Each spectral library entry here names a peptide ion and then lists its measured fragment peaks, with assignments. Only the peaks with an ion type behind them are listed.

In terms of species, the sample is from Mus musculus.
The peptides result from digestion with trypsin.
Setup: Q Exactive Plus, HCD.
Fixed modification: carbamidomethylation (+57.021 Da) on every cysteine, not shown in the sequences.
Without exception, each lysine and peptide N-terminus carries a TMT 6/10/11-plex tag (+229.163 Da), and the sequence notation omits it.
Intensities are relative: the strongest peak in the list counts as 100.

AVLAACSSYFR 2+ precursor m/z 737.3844
112.087; 5 = imm(R-NH3)
120.080; 32 = imm(F)
133.042; 17 = imm(C(cam))
136.075; 47 = imm(Y)
158.092; 15 = y(1)-NH3
175.118; 63 = y(1)
213.159; 3 = internal VL
223.106; 4 = internal SY-CO
230.169; 100 = cleaved tag
251.101; 6 = internal SY
273.211; 43 = a(1)
284.196; 7 = internal VLA
301.206; 82 = b(1)
303.111; 5 = internal AAC
305.159; 22 = y(2)-NH3
322.186; 7 = y(2)
372.279; 21 = a(2)
400.274; 58 = b(2)
468.222; 6 = y(3)-NH3
485.249; 6 = y(3)
485.362; 5 = a(3)
513.358; 38 = b(3)
572.280; 3 = y(4)
584.394; 40 = b(4)
655.431; 32 = b(5)
659.311; 7 = y(5)
728.378; 7 = precursor-H2O++
728.880; 8 = precursor-NH3++
815.462; 9 = b(6)
819.340; 8 = y(6)
884.480; 2 = b(7)-H2O
890.376; 12 = y(7)
902.489; 5 = b(7)
961.412; 22 = y(8)
971.511; 13 = b(8)-H2O
989.522; 9 = b(8)
1074.500; 22 = y(9)
1173.564; 20 = y(10)
Reliability: secure